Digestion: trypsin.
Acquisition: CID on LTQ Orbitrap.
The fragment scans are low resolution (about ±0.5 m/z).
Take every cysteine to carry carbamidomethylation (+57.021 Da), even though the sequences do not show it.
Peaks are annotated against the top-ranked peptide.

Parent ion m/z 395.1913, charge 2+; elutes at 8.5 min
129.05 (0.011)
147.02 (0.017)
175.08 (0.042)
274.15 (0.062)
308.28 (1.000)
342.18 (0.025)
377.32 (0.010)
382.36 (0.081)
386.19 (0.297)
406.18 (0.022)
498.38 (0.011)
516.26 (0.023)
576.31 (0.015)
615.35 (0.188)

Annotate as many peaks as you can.
274.15 y2, 308.28 y5 2+, 386.19 precursor-H2O 2+, 516.26 b5, 615.35 y5 or b6

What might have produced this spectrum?
SSPEDVR, highly likely

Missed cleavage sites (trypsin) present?
Zero missed sites.